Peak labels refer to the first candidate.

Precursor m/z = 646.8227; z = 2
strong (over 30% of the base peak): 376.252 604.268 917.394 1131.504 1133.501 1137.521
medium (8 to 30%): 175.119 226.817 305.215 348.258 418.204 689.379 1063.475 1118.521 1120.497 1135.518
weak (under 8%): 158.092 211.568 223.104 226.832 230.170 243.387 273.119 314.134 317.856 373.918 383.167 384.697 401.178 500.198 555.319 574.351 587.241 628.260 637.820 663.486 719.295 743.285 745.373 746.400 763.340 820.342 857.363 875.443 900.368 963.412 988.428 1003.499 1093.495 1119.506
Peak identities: 175.119 -> y1 +R, 418.204 -> y3 +QD, 604.268 -> y5 +GE, 719.295 -> y6 +D, 820.342 -> y7 +T, 917.394 -> y8 +P, 376.252 -> b1 +[+304.2071]-A, 574.351 -> b3 +PT, 689.379 -> b4 +D, 746.400 -> b5 +G, 875.443 -> b6 +E, 1003.499 -> b7 +Q, 1118.521 -> b8 +D, 158.092 -> y1-NH3, 273.119 -> y2-NH3, 401.178 -> y3-NH3, 587.241 -> y5-NH3, 900.368 -> y8-NH3, 348.258 -> a1, 637.820 -> p-H2O++, 314.134 -> int PTD, 500.198 -> int PTDGE, 628.260 -> int PTDGEQ, 305.215 -> intact tag
Sequence: [+304.2071]-APTDGEQDR
Estimated confidence: firm
Intensity explained: 53% | Precursor neutral mass: 1291.631 Da

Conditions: Proteins were digested with trypsin. These spectra were measured on Orbitrap Fusion Lumos.